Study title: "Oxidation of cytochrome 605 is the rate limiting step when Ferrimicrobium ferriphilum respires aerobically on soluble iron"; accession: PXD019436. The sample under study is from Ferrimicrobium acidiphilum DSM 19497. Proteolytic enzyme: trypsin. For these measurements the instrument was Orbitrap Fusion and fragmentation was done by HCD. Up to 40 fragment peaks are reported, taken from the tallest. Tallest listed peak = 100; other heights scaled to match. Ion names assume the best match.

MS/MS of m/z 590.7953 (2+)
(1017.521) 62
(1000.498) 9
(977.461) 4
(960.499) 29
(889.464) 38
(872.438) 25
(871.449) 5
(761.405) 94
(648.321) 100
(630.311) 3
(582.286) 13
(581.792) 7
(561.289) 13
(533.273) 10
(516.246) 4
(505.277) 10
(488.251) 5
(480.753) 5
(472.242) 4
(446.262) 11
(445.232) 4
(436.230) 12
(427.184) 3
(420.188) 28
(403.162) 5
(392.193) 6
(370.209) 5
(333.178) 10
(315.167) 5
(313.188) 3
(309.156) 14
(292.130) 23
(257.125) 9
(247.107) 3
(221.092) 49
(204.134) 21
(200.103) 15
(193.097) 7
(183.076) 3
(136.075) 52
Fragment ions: y2 +GK 204.134, y3 +E 333.178, y4 +L 446.262, y5 +D 561.289, y6 +S 648.321, y7 +I 761.405, y8 +Q 889.464, y8(2+) 445.232, y9 +A 960.499, y9(2+) 480.753, y10 +G 1017.521, b2 +YG 221.092, b3 +A 292.130, b4 +Q 420.188, b5 +I 533.273, b9 977.461, y3-18 315.167, y6-18 630.311, y8-18 871.449, y8-17 872.438, y8-18(2+) 436.230, y9-17(2+) 472.242, y10-17 1000.498, b4-17 403.162, b5-17 516.246, a2 193.097, a4 392.193, a5 505.277, p-18(2+) 581.792, p-17(2+) 582.286, int AQ 200.103, int GAQ 257.125, int AQI 313.188, int GAQI 370.209, Imm-Y 136.075
Best candidate: YGAQISDLEGK
Confidence in the match: confident, 99%
Formula: C51H81N13O19; Matched intensity: 96%; Bonds covered: 9 of 10; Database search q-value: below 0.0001; Source protein: Uncharacterized protein (FEAC_02510, A0A0D8FY44); Protein positions: 70-80; Taxon: Ferrimicrobium acidiphilum